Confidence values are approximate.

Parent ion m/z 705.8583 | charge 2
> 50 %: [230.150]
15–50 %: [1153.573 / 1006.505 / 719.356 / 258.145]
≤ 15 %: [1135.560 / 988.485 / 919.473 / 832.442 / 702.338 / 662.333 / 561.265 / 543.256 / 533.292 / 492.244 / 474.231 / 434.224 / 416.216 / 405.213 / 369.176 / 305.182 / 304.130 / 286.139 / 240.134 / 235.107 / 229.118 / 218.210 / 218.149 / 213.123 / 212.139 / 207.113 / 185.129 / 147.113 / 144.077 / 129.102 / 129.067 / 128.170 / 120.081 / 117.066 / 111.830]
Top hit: (+57.02)-SLFSSIGEVESAK (prob. 0.65)
Measured neutral mass: 1409.702 Da
Peak labels: 230.150 is a2, 258.145 is b2, 1153.573 is y11, 1006.505 is y10, 719.356 is y7, 117.066 is a1, 120.081 is imm F, 919.473 is y9, 405.213 is b3, 305.182 is y3, 434.224 is y4, 240.134 is b2-H2O, 832.442 is y8, 533.292 is y5, 235.107 is internal FS, 1135.560 is y11-H2O, 147.113 is y1, 662.333 is y6, 492.244 is b4, 416.216 is y4-H2O, 474.231 is b4-H2O, 218.149 is y2, 129.102 is y1-H2O, 561.265 is b5-H2O, 229.118 is internal EV, 988.485 is y10-H2O, 286.139 is internal GEV, 207.113 is internal FS-CO

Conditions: The sample material stems from Homo sapiens. Sample details: material: CD4+ T helper cells (TH0 culture); treatment: UV crosslinking; extract: oligo-dT RNA interactome capture eluate, RNase treated. Proteins were subjected to digestion with trypsin. Tandem mass spectra were obtained on Q Exactive HF by means of HCD fragmentation.